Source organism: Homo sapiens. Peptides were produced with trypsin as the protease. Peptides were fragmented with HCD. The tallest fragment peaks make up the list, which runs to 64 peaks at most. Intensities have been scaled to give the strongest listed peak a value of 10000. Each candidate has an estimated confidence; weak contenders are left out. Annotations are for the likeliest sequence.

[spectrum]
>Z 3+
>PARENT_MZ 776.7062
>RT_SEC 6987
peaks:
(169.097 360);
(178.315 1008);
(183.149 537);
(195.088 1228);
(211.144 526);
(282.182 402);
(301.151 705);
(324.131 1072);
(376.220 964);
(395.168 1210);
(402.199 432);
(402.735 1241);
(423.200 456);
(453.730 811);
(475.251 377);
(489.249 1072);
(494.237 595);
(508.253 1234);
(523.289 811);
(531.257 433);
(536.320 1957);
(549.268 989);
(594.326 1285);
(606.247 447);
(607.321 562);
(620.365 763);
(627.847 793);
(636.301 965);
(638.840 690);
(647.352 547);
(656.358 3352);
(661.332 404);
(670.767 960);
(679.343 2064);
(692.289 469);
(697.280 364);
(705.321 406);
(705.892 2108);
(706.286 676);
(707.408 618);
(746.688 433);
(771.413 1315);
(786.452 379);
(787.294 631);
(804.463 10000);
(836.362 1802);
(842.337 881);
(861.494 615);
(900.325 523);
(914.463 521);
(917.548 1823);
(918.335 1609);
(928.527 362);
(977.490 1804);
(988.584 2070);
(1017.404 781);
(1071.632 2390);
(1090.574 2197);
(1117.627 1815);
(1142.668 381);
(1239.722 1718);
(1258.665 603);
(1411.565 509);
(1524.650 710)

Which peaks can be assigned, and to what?
y3 at 376.220; y4 at 523.289; y5 at 594.326; y6 at 707.408; y7 at 804.463; y7 2+ at 402.735; y8 at 917.548; y9 at 988.584; y10 at 1117.627; y11 2+ at 627.847; y12 2+ at 656.358; y13 2+ at 705.892; y14 2+ at 771.413; b3 at 301.151; b4 at 402.199; b5 at 549.268; b6 at 636.301; b7 at 787.294; b8 at 918.335; b9 at 1017.404; b11 2+ at 606.247; b12 2+ at 670.767; b13 at 1411.565; b13 2+ at 706.286; b14 at 1524.650; y7-H2O at 786.452; y12-H2O 2+ at 647.352; b2-NH3 at 169.097; b5-H2O at 531.257; b8-H2O at 900.325; b13-H2O 2+ at 697.280; internal LP-CO at 183.149; internal GH at 195.088; internal LP at 211.144; internal ALP at 282.182; internal GHE at 324.131; internal GHEA at 395.168; internal VGHE at 423.200

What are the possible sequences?
- KGDTFSC[Trioxidation]MVGHEALPLAFTQK (probable, 90%)

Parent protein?
Immunoglobulin heavy constant alpha 1 (IGHA1, P01876), residues 307 to 327.

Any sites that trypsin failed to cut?
n = 1; after K1.

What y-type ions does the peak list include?
y3, y4, y5, y6, y7, y8, y9, y10, y11, y12, y13 and y14.

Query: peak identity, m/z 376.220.
The ion observed at m/z 376.220 is y3. It represents the last 3 residues (TQK), charge 1+.